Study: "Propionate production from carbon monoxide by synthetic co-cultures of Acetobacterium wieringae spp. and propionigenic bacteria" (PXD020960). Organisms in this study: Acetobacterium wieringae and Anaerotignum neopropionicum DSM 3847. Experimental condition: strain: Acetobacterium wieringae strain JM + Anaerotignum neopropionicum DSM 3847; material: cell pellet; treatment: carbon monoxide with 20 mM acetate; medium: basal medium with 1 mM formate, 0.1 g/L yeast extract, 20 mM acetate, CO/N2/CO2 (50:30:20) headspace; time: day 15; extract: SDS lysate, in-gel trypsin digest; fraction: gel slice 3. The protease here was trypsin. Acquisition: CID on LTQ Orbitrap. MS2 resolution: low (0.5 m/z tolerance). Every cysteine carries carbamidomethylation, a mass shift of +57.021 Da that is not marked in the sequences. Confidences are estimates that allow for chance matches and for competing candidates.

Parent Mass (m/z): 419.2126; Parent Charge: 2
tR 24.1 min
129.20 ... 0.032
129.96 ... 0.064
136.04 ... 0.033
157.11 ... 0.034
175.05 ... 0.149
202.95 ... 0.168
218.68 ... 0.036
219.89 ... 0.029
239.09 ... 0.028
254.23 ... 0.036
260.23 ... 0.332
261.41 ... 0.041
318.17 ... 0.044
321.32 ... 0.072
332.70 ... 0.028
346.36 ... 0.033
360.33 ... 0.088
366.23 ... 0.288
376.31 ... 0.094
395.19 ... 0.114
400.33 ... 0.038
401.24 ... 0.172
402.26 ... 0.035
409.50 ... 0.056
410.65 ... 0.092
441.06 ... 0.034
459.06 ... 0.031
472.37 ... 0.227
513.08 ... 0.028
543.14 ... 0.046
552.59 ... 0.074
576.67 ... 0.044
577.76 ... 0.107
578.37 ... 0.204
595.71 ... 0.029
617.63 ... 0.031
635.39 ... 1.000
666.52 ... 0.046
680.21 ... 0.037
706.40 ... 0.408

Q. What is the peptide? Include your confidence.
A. MAYPDLK, 95%

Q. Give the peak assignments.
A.
- 129.20: y1-H2O
- 136.04: immonium Y
- 175.05: a2
- 202.95: b2
- 260.23: y2
- 318.17: y5++
- 366.23: b3
- 472.37: y4
- 578.37: b5
- 635.39: y5
- 706.40: y6

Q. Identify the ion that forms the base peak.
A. The peak at m/z 635.39 belongs to y5, i.e. the last 5 residues (YPDLK), charge 1+.